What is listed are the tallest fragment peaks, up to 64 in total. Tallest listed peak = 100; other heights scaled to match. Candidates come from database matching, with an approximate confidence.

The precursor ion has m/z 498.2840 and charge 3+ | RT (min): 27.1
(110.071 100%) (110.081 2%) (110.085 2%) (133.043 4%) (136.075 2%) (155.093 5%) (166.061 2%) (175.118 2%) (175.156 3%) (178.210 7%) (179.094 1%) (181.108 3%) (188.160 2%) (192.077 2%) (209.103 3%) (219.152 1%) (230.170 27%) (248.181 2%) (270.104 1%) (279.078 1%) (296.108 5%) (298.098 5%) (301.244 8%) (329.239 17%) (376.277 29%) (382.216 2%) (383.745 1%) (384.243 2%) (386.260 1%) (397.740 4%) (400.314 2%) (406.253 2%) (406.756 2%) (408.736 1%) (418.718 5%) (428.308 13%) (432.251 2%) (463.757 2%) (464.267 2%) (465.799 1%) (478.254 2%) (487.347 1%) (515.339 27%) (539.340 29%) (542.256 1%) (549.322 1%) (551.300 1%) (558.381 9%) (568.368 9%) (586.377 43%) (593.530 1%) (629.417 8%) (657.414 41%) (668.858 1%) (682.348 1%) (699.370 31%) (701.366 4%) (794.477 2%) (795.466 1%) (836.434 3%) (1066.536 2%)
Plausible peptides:
  [TMT6plex]-VVSAAHC[Carbamidomethyl]YK[TMT6plex]	high, 99%
Modifications: a TMT 6/10/11-plex tag on the N-terminus, carbamidomethylation on C7 and a TMT 6/10/11-plex tag on K9; Monoisotopic mass: 1491.8274 Da; Mass error: +1.9 ppm; Intensity explained: 86%; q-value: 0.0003; Order not fixed by the main ion series: none
Peak labels: {"Imm-H": 110.071, "Imm-C(cam)": 133.043, "Imm-Y": 136.075, "int. AH-CO": 181.108, "int. AH": 209.103, "whole tag": 230.170, "int. HC[Carbamidomethyl]-CO": 270.104, "int. HC[Carbamidomethyl]": 298.098, "a1": 301.244, "b1": 329.239, "y1": 376.277, "b6++": 397.740, "a2": 400.314, "y4++": 418.718, "b2": 428.308, "a3": 487.347, "b3": 515.339, "y2": 539.340, "a4": 558.381, "b4-H2O": 568.368, "b4": 586.377, "a5": 629.417, "b5": 657.414, "y3-NH3": 682.348, "y3": 699.370, "b6": 794.477, "y4": 836.434}

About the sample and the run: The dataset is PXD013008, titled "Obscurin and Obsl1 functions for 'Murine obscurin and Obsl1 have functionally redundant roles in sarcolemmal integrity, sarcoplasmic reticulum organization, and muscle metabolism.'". The material is from Mus musculus. Sample details: run type: fraction series; material: soleus muscle. Enzyme used for proteolysis: trypsin. Instrument: LTQ Orbitrap Elite; fragmentation: HCD.